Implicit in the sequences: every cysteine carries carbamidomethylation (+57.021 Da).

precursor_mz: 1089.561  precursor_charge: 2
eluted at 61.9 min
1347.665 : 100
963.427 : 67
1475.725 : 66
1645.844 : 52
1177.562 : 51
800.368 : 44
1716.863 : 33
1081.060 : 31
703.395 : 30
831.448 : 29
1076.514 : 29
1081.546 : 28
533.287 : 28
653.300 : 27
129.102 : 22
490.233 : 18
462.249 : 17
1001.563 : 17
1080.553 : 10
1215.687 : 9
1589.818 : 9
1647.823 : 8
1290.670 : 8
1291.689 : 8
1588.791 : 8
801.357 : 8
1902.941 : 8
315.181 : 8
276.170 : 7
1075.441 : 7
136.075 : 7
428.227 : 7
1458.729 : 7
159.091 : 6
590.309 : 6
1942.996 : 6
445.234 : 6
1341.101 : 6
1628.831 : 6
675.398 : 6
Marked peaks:
136.075	imm(Y)
159.091	imm(W)
276.170	b2+
428.227	WAGL internal
462.249	b3+
490.233	y4+
533.287	b4+
590.309	b5+
653.300	y5+
675.398	a6+
703.395	b6+
800.368	y6+
831.448	b7+
963.427	y7+
1001.563	b9+
1076.514	y8+
1080.553	precursor-H2O++
1081.060	precursor-NH3++
1177.562	y9+
1215.687	b11+
1347.665	y11+
1475.725	y12+
1588.791	y13+
1645.844	y14+
1716.863	y15+
1902.941	y16+
Peptide: KFWAGLQGLTIYFYNSNR
ID confidence: confident, 99%
Mods: none | Formula: C104H148N26O26 | Residues the ladder does not order: K1-F2, G8-L9, N15-R18

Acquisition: Taxon: Homo sapiens. Digestion was done with trypsin. Fragmentation method: HCD.